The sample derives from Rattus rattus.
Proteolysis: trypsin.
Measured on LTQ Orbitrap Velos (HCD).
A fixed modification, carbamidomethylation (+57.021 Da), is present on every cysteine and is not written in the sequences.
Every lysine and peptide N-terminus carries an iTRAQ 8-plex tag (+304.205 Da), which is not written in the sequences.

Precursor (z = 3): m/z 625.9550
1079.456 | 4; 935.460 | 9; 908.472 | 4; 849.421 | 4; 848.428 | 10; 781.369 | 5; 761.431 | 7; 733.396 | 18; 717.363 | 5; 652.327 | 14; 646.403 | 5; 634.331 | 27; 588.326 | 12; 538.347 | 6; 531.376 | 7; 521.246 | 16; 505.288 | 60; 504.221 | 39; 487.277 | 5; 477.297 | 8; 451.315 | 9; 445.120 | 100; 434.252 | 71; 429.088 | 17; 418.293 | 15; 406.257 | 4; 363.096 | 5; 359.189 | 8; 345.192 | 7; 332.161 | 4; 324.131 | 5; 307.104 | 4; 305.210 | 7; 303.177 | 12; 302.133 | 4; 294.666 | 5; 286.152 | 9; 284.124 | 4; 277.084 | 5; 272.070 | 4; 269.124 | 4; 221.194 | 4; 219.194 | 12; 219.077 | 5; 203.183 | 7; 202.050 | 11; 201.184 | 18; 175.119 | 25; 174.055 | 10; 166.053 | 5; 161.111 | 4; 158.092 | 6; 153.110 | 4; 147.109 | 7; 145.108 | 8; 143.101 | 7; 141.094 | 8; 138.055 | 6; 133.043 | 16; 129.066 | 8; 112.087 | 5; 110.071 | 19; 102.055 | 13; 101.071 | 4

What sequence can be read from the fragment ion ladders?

At charge 3+, a precursor m/z of 625.9550 gives a neutral mass of 1874.843 Da.

Starting from water plus a proton (19.018), the y series reads from the C-terminus:
y1 175.119: +156.101 = R
y2 303.177: +128.058 = Q
y 521.246: +218.069 = possibly A + M(+15.99), or M + S (order not shown)
y 634.331: +113.085 = L/I
y 733.396: +99.065 = V
y 848.428: +115.032 = D
y 935.460: +87.032 = S
From the final y ion to the full peptide (MH+): 940.39 = a stretch that the mass alone does not identify

b series, N-terminal residue first, counted from a proton (1.007):
b1 434.252: +433.245 = E with the terminal +304.21
b2 505.288: +71.036 = A
b3 652.327: +147.039 = M(+15.99)
b4 781.369: +129.042 = E

Given the precursor mass, the b ion at 781.369 and the y ion at 935.460 break bonds that are 160.03 apart: C(+57.02)

Sequence with mass gaps: EAM(+15.99)ECSDVL(218.069 Da)QR. L stands for leucine or isoleucine, which have the same mass.

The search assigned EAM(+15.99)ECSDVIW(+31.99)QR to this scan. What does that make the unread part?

Gap 218.069 -> W(+31.99) (218.069)
Total: 1874.845 Da calculated, 1874.843 Da from the precursor.

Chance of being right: 90%
Annotation: y1 +R at 175.119 | y2 +Q at 303.177 | y3 +W(+31.99) at 521.246 | y4 +I at 634.331 | y5 +V at 733.396 | y6 +D at 848.428 | y7 +S at 935.460 | b1 +E at 434.252 | b2 +A at 505.288 | b3 +M(+15.99) at 652.327 | b4 +E at 781.369 | y1-17 at 158.092 | y2-17 at 286.152 | y3-17 at 504.221 | b2-18 at 487.277 | b3-64 at 588.326 | b4-64 at 717.363 | b7-64 at 1079.456 | a1 at 406.257 | a2 at 477.297 | internal AM(+15.99) at 219.077 | internal M(+15.99)E at 277.084 | internal SDV-18 at 284.124 | internal SDV at 302.133 | internal IW(+31.99) at 332.161 | internal CSD at 363.096 | immonium Q at 101.071 | immonium E at 102.055 | immonium R-17 at 112.087 | immonium C(cam) at 133.043 | tag ion at 305.210 | y6 iso1 at 849.421